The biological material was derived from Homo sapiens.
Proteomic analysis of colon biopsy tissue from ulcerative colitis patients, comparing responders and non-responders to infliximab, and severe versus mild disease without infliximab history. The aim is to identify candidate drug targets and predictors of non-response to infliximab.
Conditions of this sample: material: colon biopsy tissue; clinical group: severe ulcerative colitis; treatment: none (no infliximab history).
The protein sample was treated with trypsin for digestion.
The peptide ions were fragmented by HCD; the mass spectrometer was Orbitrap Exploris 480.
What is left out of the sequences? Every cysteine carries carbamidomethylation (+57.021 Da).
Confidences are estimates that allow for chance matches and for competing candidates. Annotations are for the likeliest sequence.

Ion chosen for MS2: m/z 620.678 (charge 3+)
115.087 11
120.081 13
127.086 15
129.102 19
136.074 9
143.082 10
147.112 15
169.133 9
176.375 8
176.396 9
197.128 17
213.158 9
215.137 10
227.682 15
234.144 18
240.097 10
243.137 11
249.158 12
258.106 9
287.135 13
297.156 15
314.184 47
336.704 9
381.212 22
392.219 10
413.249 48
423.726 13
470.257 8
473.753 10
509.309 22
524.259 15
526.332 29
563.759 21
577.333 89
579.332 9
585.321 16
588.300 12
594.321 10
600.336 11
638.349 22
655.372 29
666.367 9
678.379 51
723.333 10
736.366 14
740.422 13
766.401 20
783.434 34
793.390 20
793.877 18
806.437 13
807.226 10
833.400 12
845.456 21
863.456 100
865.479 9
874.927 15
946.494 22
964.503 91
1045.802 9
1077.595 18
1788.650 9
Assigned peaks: 147.11 y1 +K, 234.14 y2 +S, 381.21 y3 +F, 577.33 y5 +PV, 678.38 y6 +T, 806.44 y7 +Q, 863.46 y8 +G, 964.50 y9 +T, 1077.60 y10 +L, 143.08 b2 +AA, 314.18 b3 +K(+43.01), 413.25 b4 +V, 526.33 b5 +L, 655.37 b6 +E, 783.43 b7 +Q, 392.22 b7^2, 129.10 y1-H2O, 845.46 y8-H2O, 946.49 y9-H2O, 473.75 y9-H2O^2, 594.32 y11-H2O^2, 297.16 b3-NH3, 509.31 b5-NH3, 638.35 b6-NH3, 766.40 b7-NH3, 115.09 a2, 169.13 PV-CO internal, 197.13 PV internal, 213.16 VL internal, 215.14 LT internal, 240.10 EQ-H2O internal, 258.11 EQ internal, 287.14 TGQ internal, 470.26 VLEQ internal, 120.08 imm(F)
Match: AAK(+43.01)VLEQLTGQTPVFSK (confidence 0.75) / (+43.01)-AAKVLEQLTGQTPVFSK (confidence 0.10)
Neutral mass: 1859.012 Da